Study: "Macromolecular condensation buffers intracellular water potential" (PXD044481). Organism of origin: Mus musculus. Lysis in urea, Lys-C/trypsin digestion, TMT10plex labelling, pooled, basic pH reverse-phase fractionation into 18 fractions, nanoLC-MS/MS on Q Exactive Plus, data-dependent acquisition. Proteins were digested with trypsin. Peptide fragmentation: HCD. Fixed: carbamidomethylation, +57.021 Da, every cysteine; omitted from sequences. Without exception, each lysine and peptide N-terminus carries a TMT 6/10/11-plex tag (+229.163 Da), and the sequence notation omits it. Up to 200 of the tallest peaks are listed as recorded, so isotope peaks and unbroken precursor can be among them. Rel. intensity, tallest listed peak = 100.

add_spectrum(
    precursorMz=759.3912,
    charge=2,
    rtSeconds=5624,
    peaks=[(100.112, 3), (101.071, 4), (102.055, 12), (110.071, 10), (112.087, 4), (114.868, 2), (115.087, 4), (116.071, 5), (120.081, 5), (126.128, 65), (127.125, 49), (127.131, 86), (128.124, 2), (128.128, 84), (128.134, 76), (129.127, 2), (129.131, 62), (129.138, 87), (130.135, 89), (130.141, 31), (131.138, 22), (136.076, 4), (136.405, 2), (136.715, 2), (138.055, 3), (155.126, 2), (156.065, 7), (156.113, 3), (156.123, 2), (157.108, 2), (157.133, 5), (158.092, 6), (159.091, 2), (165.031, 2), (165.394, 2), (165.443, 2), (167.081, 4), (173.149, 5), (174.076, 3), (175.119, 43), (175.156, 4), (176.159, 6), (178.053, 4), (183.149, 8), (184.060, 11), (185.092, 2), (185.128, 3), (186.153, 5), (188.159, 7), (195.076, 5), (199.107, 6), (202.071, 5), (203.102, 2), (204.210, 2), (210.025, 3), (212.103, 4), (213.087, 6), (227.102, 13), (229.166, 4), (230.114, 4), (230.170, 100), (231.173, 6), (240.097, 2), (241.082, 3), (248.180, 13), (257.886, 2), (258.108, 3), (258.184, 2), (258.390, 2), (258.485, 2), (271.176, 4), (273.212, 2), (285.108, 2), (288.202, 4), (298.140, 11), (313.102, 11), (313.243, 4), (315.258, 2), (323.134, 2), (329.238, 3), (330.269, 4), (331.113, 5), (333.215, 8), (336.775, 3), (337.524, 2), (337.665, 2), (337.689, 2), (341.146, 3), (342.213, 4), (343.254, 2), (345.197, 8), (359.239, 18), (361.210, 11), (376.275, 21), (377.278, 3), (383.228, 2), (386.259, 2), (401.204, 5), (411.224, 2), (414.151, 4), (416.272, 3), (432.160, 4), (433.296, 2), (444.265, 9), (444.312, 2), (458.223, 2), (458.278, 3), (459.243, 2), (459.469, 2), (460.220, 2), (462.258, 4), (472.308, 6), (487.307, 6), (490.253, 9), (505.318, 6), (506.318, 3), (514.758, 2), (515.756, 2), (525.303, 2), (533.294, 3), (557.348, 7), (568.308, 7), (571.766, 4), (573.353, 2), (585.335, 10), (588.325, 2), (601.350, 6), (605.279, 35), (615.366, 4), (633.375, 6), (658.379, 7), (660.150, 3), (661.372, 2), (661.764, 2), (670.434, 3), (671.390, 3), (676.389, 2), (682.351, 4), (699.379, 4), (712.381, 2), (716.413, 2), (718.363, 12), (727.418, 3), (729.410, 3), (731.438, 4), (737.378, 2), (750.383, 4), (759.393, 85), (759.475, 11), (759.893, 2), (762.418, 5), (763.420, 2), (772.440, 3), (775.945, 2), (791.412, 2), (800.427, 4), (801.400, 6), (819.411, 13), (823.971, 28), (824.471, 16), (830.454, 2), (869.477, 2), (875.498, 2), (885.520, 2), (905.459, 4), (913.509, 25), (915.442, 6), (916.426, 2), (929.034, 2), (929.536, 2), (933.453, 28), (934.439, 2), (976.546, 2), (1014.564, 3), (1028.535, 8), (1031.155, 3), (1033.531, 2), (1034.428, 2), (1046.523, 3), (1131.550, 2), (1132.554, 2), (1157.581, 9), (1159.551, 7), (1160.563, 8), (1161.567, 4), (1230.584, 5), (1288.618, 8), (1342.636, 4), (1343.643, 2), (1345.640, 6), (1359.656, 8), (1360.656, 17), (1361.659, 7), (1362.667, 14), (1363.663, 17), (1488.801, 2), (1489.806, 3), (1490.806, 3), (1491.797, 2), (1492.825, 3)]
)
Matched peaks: 175.119 = y1, 288.202 = y2, 359.239 = y3, 585.335 = y5, 699.379 = y6, 800.427 = y7, 913.509 = y8, 1028.535 = y9, 1157.581 = y10, 361.210 = b1, 490.253 = b2, 605.279 = b3, 718.363 = b4, 819.411 = b5, 933.453 = b6, 1159.551 = b8, 1230.584 = b9, 157.108 = y1-H2O, 158.092 = y1-NH3, 271.176 = y2-NH3, 342.213 = y3-NH3, 568.308 = y5-NH3, 682.351 = y6-NH3, 801.400 = b5-H2O, 915.442 = b6-H2O, 916.426 = b6-NH3, 333.215 = a1, 462.258 = a2, 791.412 = a5, 905.459 = a6, 1131.550 = a8, 750.383 = prec-H2O^2+, 759.393 = prec^2+, 298.140 = int. PEA, 323.134 = int. NPE-H2O, 341.146 = int. NPE, 411.224 = int. PEAI, 102.055 = immonium E, 112.087 = immonium R-NH3, 230.170 = cleaved tag, 126.128 = tag reporter, 127.125 = tag reporter, 127.131 = tag reporter, 128.124 = tag reporter, 128.128 = tag reporter, 128.134 = tag reporter, 129.127 = tag reporter, 129.131 = tag reporter, 129.138 = tag reporter, 130.135 = tag reporter, 130.141 = tag reporter, 131.138 = tag reporter, 231.173 = cleaved tag M+1, 759.893 = prec^2+ M+1, 1132.554 = a8 M+1, 1160.563 = b8 M+1, 1161.567 = b8 M+2
What it could be:
- MEDLTNPEAIR | 99%
Mods: only the fixed ones; Mass error: -5.3 ppm; Explained intensity: 66%; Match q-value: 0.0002; Order not fixed by the main ion series: P7-E8